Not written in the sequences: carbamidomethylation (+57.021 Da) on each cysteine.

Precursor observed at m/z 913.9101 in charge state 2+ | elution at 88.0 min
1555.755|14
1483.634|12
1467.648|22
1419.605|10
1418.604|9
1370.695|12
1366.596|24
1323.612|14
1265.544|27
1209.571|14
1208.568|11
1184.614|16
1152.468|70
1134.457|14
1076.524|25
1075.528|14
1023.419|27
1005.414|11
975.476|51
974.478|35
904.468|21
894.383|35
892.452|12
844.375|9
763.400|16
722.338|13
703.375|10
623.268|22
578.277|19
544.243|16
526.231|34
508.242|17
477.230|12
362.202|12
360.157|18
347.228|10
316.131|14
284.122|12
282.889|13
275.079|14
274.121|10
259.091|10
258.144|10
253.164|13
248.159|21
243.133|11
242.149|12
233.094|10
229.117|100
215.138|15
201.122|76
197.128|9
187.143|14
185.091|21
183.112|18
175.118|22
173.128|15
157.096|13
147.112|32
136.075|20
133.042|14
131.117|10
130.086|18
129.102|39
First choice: EVMTTIEEGDVDEMTK
Probability correct: 90%
Also possible: -
Modified residues: none
Calculated mass: 1825.7961 Da
Protein: Lysine-specific demethylase (KDM3B, A0A671VC46)
Organism: Sparus aurata
Order taken from the database: E1-V2, G9-D10, E13-M14
Ions assigned:
| m/z | ion |
|---|---|
| 129.102 | y1-H2O |
| 130.086 | y1-NH3 |
| 147.112 | y1 |
| 187.143 | int(TI-CO) |
| 197.128 | int(TI-H2O) |
| 201.122 | a2 |
| 215.138 | int(TI) |
| 229.117 | b2 |
| 233.094 | int(MT) |
| 243.133 | int(IE) |
| 248.159 | y2 |
| 259.091 | int(EE) |
| 360.157 | b3 |
| 508.242 | y4 |
| 544.243 | b5-H2O |
| 623.268 | y5 |
| 722.338 | y6 |
| 894.383 | y8 |
| 1005.414 | y9-H2O |
| 1023.419 | y9 |
| 1134.457 | y10-H2O |
| 1152.468 | y10 |
| 1265.544 | y11 |
| 1366.596 | y12 |
| 1467.648 | y13 |

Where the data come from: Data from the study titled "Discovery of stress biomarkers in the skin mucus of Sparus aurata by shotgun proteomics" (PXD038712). The sample was prepared from Sparus aurata. Experimental condition: material: skin mucus; treatment: hypoxia. Digestion protease: trypsin. Data were collected on Q Exactive.